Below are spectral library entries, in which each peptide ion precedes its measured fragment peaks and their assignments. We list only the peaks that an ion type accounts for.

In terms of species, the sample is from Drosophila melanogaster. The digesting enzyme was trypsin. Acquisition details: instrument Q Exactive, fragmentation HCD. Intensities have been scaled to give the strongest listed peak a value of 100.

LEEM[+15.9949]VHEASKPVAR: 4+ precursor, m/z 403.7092
102.055 17 immonium E
110.072 23 immonium H
158.092 3 y1-NH3
169.133 8 internal PV-CO
175.119 20 y1
197.128 6 internal PV
198.123 4 internal SK-H2O
215.139 23 a2
216.133 9 internal SK
221.642 50 y4^2
229.130 4 y2-NH3
237.135 6 internal VH
239.115 3 internal HE-CO
243.133 7 b2
246.156 14 y2
267.109 8 internal HE
345.224 22 y3
420.242 4 y8-H2O^2
425.252 4 y4-NH3
429.245 6 y8^2
442.277 100 y4
497.775 21 y9^2
500.247 3 y13^3
547.308 6 y10^2
570.372 3 y5
588.826 4 y11-CH4SO^2
620.825 3 y11^2
657.404 6 y6
728.441 10 y7
857.485 10 y8
Assignment confidence: 99%